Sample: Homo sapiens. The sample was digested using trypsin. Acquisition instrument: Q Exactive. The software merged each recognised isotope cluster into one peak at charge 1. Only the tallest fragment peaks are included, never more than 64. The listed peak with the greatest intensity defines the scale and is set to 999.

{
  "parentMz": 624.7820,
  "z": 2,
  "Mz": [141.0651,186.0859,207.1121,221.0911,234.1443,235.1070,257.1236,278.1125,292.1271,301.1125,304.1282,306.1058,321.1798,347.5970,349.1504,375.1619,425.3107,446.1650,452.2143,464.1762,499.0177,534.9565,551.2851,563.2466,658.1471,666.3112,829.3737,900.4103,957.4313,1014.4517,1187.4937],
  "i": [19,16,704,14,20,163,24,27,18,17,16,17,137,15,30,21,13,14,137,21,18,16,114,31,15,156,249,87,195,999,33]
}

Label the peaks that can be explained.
[(234.1443, "y(2) +SK"), (321.1798, "y(3) +S"), (452.2143, "y(4) +M"), (551.2851, "y(5) +V"), (666.3112, "y(6) +D"), (829.3737, "y(7) +Y"), (900.4103, "y(8) +A"), (957.4313, "y(9) +G"), (1014.4517, "y(10) +G"), (235.1070, "b(2) +AY"), (292.1271, "b(3) +G"), (349.1504, "b(4) +G"), (207.1121, "a(2)"), (186.0859, "int GGA"), (221.0911, "int YG"), (278.1125, "int YGG")]

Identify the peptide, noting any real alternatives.
1. AYGGAYDVMSSK, probability 0.99

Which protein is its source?
Propionyl-CoA carboxylase beta chain, mitochondrial (PCCB, P05166), residues 434 to 445.

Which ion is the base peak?
At m/z 1014.4517: y(10), corresponding to the last 10 residues (GGAYDVMSSK), charge 1+.